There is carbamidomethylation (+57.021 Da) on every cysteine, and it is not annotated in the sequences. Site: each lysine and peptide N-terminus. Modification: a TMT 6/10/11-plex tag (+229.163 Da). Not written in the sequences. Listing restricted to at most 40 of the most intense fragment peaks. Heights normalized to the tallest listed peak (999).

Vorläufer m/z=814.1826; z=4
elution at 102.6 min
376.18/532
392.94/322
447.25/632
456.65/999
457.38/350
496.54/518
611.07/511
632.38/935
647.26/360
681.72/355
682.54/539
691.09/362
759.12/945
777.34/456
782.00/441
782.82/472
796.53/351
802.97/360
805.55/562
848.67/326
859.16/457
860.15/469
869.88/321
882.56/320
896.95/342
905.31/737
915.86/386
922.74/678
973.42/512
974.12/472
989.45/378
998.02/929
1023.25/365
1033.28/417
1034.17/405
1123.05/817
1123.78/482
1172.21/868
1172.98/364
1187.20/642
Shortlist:
1. YVVADCGGGTVDLTVHQLEQPHGTLK as its M+1 isotope [40%]
2. YVVADCGGGTVDLTVHQ(deam)LEQPHGTLK [35%]
3. YVVADCGGGTVDLTVHQLEQ(deam)PHGTLK [5%]
Neutral mass: 3252.701 Da (M+1 peak)
Explained peaks for the first candidate: 376.18 [y1+] | 647.26 [y4+] | 777.34 [b5+] | 859.16 [y13++] | 915.86 [y14++] | 973.42 [y15++] | 1123.05 [b19++]

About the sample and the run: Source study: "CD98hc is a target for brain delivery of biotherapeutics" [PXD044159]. The sample under study is from Homo sapiens. Enzyme: trypsin. The measurements used Orbitrap Fusion as the mass spectrometer and CID for fragmentation. Low-resolution MS/MS; allow 0.5 m/z on fragment masses.